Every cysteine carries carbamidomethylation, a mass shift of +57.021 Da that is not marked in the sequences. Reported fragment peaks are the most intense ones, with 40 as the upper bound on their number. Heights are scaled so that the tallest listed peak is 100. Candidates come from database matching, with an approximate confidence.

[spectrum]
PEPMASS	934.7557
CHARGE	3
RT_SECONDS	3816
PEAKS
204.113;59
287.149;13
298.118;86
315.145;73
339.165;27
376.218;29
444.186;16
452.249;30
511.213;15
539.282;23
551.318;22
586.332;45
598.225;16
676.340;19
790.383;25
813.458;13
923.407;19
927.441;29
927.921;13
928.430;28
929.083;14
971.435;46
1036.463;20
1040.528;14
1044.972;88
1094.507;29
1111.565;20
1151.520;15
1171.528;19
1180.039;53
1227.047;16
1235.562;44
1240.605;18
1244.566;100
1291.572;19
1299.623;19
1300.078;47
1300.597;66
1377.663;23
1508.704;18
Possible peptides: {"WQEGNVFSCSVMHEALHNHYTQK": "75%", "WQQ[+0.9840]GNVFSCSVMHEALHNHYTQK": "15%"}
Ion assignments for the leading candidate:
- 376.218: y3
- 539.282: y4
- 676.340: y5
- 790.383: y6
- 927.441: y7
- 1040.528: y8
- 1111.565: y9
- 1240.605: y10
- 1377.663: y11
- 1508.704: y12
- 927.921: y15 2+
- 971.435: y16 2+
- 1044.972: y17 2+
- 1094.507: y18 2+
- 1151.520: y19 2+
- 1180.039: y20 2+
- 1244.566: y21 2+
- 315.145: b2
- 444.186: b3
- 1036.463: y17-NH3 2+
- 1171.528: y20-NH3 2+
- 1235.562: y21-H2O 2+
- 1300.078: y22-NH3 2+
- 298.118: b2-NH3
- 598.225: b5-NH3
- 287.149: a2
- 929.083: precursor-NH3 3+
- 928.430: y15 2+ 13C

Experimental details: Sampled organism(s): Homo sapiens. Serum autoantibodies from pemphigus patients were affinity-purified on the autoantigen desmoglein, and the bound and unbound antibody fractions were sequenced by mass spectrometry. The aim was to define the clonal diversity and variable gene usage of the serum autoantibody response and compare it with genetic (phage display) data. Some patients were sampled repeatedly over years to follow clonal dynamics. Proteins were subjected to digestion with trypsin. Spectra were acquired by HCD fragmentation.